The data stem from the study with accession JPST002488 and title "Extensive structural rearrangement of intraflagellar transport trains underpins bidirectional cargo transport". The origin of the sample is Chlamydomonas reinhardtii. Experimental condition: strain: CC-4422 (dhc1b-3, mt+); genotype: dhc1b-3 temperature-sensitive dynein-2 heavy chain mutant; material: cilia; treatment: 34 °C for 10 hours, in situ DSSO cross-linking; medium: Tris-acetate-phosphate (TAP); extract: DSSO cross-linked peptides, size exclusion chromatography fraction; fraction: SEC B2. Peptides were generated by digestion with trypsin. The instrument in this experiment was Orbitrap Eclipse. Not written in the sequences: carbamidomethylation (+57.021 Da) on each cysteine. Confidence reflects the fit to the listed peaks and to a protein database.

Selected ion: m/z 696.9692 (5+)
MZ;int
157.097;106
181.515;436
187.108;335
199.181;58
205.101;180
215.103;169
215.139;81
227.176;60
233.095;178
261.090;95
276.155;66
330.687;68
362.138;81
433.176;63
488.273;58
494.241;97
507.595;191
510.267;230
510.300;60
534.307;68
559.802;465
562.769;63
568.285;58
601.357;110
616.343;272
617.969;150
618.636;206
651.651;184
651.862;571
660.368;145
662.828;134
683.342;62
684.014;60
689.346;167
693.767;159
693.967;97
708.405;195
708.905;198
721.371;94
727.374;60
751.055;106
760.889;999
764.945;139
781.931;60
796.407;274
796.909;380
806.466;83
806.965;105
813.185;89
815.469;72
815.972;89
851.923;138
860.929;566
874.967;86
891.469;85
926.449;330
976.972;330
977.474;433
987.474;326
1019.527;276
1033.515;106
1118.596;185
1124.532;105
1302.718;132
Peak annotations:
y2+ +EK: 276.155
y5+ +IRD: 660.368
y5++: 330.687
y8+ +PDD: 987.474
y8++: 494.241
y9+ +H: 1124.532
y9++: 562.769
y11++ +SL: 662.828
y13++ +PV: 760.889
y13+++: 507.595
y14++ +A: 796.407
y15++ +E: 860.929
y16++ +M: 926.449
y16+++: 617.969
y17++ +T: 976.972
y17+++: 651.651
y18++ +L: 1033.515
y18+++: 689.346
b2+ +DV: 215.103
b8+: 891.469
b9+ +Q: 1019.527
b9++: 510.267
b10+ +V: 1118.596
b10++: 559.802
b11++ +L: 616.343
b12+ +A: 1302.718
b12++: 651.862
b13++ +L: 708.405
b14++ +L: 764.945
b15++ +T: 815.469
y15-H2O++: 851.923
b15-H2O++: 806.466
a2+: 187.108
int LL-CO: 199.181
int TM-CO: 205.101
int LT: 215.139
int LL: 227.176
int TM: 233.095
int ME: 261.090
int TME: 362.138
int TMEA: 433.176
int PVSLH: 534.307
b13++ M+1: 708.905
y14++ M+1: 796.909
b15-H2O++ M+1: 806.965
b15++ M+1: 815.972
y17++ M+1: 977.474
What it could be:
- DVIQNHLAQVLALLTMEAPVSLHPDDIRDEK (confident, 99%)
PTMs: none; Formula: C152H250N42O49S; Error: +0.4 ppm; Bonds covered: 17 of 30; Neutral mass: 3479.810 Da